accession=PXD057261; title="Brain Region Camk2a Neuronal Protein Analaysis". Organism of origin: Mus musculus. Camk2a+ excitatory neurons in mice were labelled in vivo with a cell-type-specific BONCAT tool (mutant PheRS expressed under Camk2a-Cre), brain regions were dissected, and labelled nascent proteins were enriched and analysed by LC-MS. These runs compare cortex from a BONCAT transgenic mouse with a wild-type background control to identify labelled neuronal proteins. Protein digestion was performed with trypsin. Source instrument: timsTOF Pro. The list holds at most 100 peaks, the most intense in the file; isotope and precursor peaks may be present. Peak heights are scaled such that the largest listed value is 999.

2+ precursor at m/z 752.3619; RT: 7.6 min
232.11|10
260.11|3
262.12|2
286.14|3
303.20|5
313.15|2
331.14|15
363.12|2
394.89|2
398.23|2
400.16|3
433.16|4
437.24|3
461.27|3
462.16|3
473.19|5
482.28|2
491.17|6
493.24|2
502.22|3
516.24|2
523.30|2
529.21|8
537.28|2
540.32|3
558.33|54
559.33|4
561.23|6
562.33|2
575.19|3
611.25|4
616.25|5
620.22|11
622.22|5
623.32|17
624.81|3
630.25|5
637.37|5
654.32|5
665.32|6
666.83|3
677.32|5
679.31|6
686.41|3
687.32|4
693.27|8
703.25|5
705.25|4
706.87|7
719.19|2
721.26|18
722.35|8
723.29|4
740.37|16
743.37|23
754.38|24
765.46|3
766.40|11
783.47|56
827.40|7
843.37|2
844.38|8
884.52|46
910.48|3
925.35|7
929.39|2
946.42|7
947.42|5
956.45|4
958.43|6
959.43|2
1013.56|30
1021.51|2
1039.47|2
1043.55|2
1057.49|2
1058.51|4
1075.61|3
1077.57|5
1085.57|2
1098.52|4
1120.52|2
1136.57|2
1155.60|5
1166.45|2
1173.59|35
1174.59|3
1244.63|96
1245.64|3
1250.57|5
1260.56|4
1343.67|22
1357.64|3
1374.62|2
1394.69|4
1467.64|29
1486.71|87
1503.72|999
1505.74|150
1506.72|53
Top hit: C[Carbamidomethyl]VAC[Carbamidomethyl]ETPKPGTGVK (prob. 90%)
PTMs: carbamidomethylation on C1 and carbamidomethylation on C4 | Elemental formula: C62H106N18O21S2 | Precursor mass error: -8.6 ppm | Bond coverage: 9 of 13 | Taxon: Mus musculus
Fragment ions:
232.11	a2
260.11	b2
303.20	y3
331.14	b3
461.27	y5
462.16	internal AC[Carbamidomethyl]ET
491.17	b4
558.33	y6
559.33	y6 isotope
620.22	b5
679.31	b13²⁺
693.27	a6
703.25	b6-H2O
721.26	b6
743.37	parent-H2O²⁺
765.46	y8-H2O
783.47	y8
884.52	y9
929.39	b8-NH3
946.42	b8
947.42	b8 isotope
1013.56	y10
1173.59	y11
1174.59	y11 isotope
1244.63	y12
1245.64	y12 isotope
1357.64	b13
1503.72	parent